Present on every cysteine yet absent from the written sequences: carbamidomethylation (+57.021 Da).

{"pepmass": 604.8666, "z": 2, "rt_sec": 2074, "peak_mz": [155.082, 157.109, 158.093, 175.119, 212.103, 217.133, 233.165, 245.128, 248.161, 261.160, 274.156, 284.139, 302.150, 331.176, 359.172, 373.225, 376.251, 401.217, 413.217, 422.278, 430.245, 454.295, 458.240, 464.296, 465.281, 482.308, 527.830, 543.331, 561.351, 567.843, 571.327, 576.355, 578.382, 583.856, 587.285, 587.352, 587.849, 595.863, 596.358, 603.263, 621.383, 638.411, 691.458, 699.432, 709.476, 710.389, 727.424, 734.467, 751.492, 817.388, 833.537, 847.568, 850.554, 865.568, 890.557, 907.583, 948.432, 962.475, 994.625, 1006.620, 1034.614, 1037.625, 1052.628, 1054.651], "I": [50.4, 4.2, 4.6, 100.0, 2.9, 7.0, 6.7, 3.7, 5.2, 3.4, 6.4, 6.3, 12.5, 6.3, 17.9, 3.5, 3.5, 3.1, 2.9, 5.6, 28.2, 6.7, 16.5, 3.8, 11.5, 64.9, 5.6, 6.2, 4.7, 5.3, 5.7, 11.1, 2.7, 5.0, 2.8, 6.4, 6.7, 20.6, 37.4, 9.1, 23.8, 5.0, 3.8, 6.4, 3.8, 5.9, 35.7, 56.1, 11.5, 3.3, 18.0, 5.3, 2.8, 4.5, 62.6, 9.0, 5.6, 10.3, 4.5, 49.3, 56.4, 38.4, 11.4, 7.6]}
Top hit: GPFGVIRPPLR - 99%
Modified residues: none; Chemical formula: C57H93N17O12; Bond coverage: 8 of 10; Order not shown by the fragments: P8-L10
Fragment assignments: 155.082 (b2) | 157.109 (y1-H2O) | 158.093 (y1-NH3) | 175.119 (y1) | 217.133 (int. PF-CO) | 245.128 (int. PF) | 274.156 (a3) | 284.139 (b3-H2O) | 302.150 (b3) | 331.176 (a4) | 359.172 (b4) | 376.251 (y6^2) | 401.217 (int. PFGV) | 430.245 (a5) | 454.295 (y8^2) | 458.240 (b5) | 464.296 (y4-H2O) | 465.281 (y4-NH3) | 482.308 (y4) | 527.830 (y9^2) | 543.331 (a6) | 567.843 (y10-NH3^2) | 571.327 (b6) | 576.355 (y10^2) | 595.863 (p-H2O^2) | 596.358 (p-NH3^2) | 621.383 (y5-NH3) | 638.411 (y5) | 699.432 (a7) | 727.424 (b7) | 734.467 (y6-NH3) | 751.492 (y6) | 833.537 (y7-NH3) | 850.554 (y7) | 890.557 (y8-NH3) | 907.583 (y8) | 1006.620 (a10) | 1034.614 (b10) | 1037.625 (y9-NH3) | 1054.651 (y9)

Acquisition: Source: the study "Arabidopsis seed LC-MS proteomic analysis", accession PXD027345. Derived from Arabidopsis thaliana. Conditions of this sample: strain: Columbia-0; material: germinating seeds; genotype: wild type; extract: total protein, chloroform/methanol precipitation, tryptic digest. Enzyme: trypsin. These are HCD spectra acquired on Q Exactive HF.